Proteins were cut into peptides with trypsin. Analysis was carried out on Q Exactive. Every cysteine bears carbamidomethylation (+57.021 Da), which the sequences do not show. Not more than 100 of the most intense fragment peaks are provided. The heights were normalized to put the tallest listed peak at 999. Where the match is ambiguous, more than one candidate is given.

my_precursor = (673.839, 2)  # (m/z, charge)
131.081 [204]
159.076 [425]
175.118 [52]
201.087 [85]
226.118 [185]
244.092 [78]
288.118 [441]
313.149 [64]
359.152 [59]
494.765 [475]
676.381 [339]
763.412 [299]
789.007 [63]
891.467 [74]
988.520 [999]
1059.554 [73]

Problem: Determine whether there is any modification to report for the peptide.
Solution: No, there is none to report.

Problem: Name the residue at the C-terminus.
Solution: Arginine [R].

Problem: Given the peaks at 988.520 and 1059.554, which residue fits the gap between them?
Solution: Gap: 71.034 | Match: alanine (A) | Residue mass: 71.037

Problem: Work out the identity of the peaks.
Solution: 175.118 [y1 +R] | 676.381 [y6] | 763.412 [y7 +S] | 891.467 [y8 +Q] | 988.520 [y9 +P] | 494.765 [y9^2] | 1059.554 [y10 +A] | 159.076 [b2 +SA] | 288.118 [b3 +E] | 359.152 [b4 +A] | 131.081 [a2] | 201.087 [internal AE] | 226.118 [internal PQ] | 313.149 [internal PQS]

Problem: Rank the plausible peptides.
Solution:
#1 SAEAPQSPAVYAR (99%)

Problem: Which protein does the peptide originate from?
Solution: Semaphorin 3F (SEMA3F, A0A8C0N197), residues 283 to 295.

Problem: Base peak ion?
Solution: The ion observed at m/z 988.520 is y9. It represents the last 9 residues (PQSPAVYAR), charge 1+.

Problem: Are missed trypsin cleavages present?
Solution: No missed sites.